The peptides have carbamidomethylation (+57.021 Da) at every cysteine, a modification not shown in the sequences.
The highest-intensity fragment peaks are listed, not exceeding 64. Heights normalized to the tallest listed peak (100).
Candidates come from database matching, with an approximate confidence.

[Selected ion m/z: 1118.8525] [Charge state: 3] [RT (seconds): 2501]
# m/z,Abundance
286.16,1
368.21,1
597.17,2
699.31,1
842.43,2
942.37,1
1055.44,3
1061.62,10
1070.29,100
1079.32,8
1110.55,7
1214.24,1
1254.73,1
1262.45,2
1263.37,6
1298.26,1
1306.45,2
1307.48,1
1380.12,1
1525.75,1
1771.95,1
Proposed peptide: (pyro)-QILGDSFSPGSEGNASGKDPNEEITENHNSLK, probability 0.60
Labelled peaks:
942.37: y8+
1306.45: y25++
597.17: b6+
1070.29: b31+++

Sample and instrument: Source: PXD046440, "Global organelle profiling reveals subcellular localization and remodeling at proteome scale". Organisms in this study: Homo sapiens and Human coronavirus OC43. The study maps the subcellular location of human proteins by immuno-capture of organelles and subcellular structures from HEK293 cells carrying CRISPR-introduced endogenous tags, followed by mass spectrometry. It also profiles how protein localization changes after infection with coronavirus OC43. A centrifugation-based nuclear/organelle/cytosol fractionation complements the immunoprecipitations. The sample: strain: HEK293; material: cells. The peptides come from proteins digested with trypsin. MS/MS on Orbitrap Fusion Lumos, fragmentation by HCD. The fragment scans are low resolution (about ±0.5 m/z).